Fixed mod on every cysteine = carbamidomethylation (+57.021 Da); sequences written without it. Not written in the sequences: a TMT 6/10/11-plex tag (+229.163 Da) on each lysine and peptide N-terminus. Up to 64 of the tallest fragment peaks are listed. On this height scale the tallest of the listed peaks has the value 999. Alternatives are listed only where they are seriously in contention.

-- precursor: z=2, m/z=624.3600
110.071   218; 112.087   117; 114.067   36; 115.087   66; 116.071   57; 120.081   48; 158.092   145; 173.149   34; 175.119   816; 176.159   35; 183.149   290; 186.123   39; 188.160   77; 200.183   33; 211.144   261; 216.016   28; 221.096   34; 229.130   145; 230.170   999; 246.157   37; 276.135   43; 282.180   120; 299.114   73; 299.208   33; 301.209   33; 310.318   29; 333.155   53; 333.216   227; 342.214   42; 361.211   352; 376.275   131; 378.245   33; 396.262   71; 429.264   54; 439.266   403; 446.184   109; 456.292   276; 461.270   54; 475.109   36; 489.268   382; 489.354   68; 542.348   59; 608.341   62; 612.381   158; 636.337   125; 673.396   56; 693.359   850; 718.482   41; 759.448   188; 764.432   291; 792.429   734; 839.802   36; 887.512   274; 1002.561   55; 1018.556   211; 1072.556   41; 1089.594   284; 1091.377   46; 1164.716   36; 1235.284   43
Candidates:
#1 MQFGVPLAR (confidence 99%)
Calculated mass: 1246.7059 Da; Mass error: -0.4 ppm; Matched intensity: 78%; Bond coverage: 7 of 8; Source protein: Glutaryl-CoA dehydrogenase, mitochondrial (GCDH, Q92947); Order not shown by the fragments: P6-L7
Labelled peaks:
175.12 y1+
246.16 y2+
456.29 y4+
612.38 y6+
759.45 y7+
887.51 y8+
361.21 b1+
489.27 b2+
636.34 b3+
693.36 b4+
792.43 b5+
1002.56 b7+
158.09 y1-NH3+
229.13 y2-NH3+
342.21 y3-NH3+
439.27 y4-NH3+
333.22 a1+
461.27 a2+
608.34 a3+
764.43 a5+
183.15 int(PL-CO)
211.14 int(PL)
276.14 int(QF)
282.18 int(PLA)
333.16 int(QFG)
112.09 Imm-R-NH3
120.08 Imm-F
230.17 whole tag

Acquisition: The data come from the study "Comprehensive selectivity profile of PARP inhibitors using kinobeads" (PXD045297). The sample was taken from Homo sapiens. The sample: material: lysate mix of HEK293, K-562, HepG2 cells and placenta; method: kinobeads pull-down, TMT labelled. Enzyme used for proteolysis: trypsin.